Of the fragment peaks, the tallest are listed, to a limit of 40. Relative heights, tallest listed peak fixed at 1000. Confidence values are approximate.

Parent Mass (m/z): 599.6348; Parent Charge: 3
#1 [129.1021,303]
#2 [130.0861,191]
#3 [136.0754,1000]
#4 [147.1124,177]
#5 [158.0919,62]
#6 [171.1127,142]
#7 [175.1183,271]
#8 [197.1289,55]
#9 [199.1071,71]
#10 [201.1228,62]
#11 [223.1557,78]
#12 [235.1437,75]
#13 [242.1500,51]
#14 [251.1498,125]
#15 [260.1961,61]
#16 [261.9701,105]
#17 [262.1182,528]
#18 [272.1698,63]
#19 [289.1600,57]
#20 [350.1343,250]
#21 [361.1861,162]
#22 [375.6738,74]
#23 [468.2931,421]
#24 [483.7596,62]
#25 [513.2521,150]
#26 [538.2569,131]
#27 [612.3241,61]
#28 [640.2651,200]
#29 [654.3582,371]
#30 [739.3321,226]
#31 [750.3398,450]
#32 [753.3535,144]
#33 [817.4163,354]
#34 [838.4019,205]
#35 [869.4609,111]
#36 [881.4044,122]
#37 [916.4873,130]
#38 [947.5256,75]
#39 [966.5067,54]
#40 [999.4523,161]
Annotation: 175.1183 is y1 +R, 272.1698 is y2 +P, 468.2931 is y4 +PV, 654.3582 is y6 +GE, 817.4163 is y7 +Y, 916.4873 is y8 +V, 640.2651 is b7, 753.3535 is b8 +I, 881.4044 is b9 +Q, 158.0919 is y1-NH3, 171.1127 is int. GI, 197.1289 is int. PV, 242.1500 is int. IQ, 350.1343 is int. YGE, 136.0754 is imm Y
Putative peptide: EHGATSGIQVYGEPVPR, very strong
Modified residues: none
Share of listed intensity explained: 49%
Bonds covered: 8 of 16
From protein: Nuclear pore complex protein Nup205 (TRIADDRAFT_22433, B3RT35)
Position in protein: 53-69
Measured neutral mass: 1795.883 Da
Order taken from the database: E1-G7, G12-E13, P14-V15

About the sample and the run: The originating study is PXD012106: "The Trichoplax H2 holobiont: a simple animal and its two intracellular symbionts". Source species: Trichoplax sp. H2. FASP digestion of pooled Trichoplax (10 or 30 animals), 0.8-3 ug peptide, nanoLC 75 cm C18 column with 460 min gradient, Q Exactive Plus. The sample: material: whole animals. Protease for the digest: trypsin. The spectra were recorded with HCD fragmentation.